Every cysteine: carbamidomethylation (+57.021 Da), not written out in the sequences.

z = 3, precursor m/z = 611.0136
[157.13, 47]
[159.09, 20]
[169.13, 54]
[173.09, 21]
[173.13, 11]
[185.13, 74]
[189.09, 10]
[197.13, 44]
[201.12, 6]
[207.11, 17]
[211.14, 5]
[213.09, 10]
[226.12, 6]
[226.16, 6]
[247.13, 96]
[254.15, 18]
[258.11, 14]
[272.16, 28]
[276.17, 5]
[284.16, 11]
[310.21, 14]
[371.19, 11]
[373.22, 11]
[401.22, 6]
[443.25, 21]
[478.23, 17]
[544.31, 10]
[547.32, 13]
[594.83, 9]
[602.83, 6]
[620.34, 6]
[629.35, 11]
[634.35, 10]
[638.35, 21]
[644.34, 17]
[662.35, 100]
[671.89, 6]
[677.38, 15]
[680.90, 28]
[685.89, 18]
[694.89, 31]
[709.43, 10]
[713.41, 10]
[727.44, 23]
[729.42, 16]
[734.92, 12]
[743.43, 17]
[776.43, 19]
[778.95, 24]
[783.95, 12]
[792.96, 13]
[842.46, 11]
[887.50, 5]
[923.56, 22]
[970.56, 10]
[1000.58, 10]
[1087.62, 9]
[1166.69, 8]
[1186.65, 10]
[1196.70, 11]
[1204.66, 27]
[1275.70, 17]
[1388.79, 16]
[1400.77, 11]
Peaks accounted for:
247.13  y2 +LD
443.25  y4 +PV
185.13  b2 +IA
272.16  b3 +S
547.32  b5 +FK
662.35  b6 +D
887.50  b8 +PK
1000.58  b9 +I
1087.62  b10 +S
544.31  b10^2
594.83  b11^2 +T
1275.70  b12 +S
638.35  b12^2
1388.79  b13 +L
694.89  b13^2
743.43  b14^2 +P
792.96  b15^2 +V
254.15  b3-H2O
401.22  b4-H2O
644.34  b6-H2O
629.35  b12-H2O^2
685.89  b13-H2O^2
783.95  b15-H2O^2
157.13  a2
634.35  a6
169.13  PV-CO internal
173.13  IS-CO internal
189.09  ST internal
197.13  PV internal
201.12  IS internal
211.14  LP internal
213.09  DP internal
226.16  PK internal
276.17  FK internal
310.21  LPV internal
478.23  SFKD internal
Match: IASFKDPKISTSLPVLD
Probability correct: 99%
PTMs: none | Precursor error: +2.8 ppm | Explained intensity: 67% | Cleavages seen: 12 of 16 | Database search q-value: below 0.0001 | Organism: Mus musculus | Measured neutral mass: 1830.019 Da

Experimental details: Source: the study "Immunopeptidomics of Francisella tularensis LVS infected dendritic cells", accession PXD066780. No protease was added before measurement. Mass spectrometer used: Q Exactive.